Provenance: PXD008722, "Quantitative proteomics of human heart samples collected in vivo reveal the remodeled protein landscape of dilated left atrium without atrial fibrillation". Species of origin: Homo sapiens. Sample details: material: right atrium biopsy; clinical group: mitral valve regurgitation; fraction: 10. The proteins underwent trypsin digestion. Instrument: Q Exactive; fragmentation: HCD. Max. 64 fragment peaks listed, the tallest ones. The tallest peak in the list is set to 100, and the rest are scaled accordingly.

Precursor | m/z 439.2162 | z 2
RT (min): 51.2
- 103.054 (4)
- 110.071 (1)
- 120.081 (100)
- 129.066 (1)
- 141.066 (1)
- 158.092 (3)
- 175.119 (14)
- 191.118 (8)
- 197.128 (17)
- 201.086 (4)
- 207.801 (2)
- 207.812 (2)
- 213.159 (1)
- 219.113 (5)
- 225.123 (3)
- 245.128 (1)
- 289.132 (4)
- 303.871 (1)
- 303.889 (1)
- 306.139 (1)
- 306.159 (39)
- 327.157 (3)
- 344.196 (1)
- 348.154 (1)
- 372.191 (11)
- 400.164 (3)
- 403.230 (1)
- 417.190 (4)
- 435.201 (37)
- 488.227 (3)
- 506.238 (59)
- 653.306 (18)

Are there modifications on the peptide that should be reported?
Yes: cyclisation to pyroglutamate on the N-terminus.

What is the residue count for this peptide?
7 residues.

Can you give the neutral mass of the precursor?
From (m/z − 1.00728) × 2 we get 876.418 Da.

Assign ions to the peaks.
175.119 y1 +R; 306.159 y2 +M; 435.201 y3 +E; 506.238 y4 +A; 653.306 y5 +F; 327.157 y5^2; 225.123 b2 +(-17.03)-QL; 372.191 b3 +F; 158.092 y1-17; 289.132 y2-17; 417.190 y3-18; 488.227 y4-18; 197.128 a2; 344.196 a3; 191.118 internal FA-28; 201.086 internal AE; 219.113 internal FA; 348.154 internal FAE; 120.081 imm F

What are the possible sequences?
(-17.03)-QLFAEMR
Confidence: very strong, 99%
Not ruled out: none in contention

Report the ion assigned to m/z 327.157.
At m/z 327.157: y5^2, corresponding to the last 5 residues (FAEMR), charge 2+.

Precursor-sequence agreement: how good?
Referenced to the computed m/z of 439.2155, the error is +1.7 ppm.

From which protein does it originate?
Dystrobrevin alpha (DTNA, Q9Y4J8), residues 17 to 23.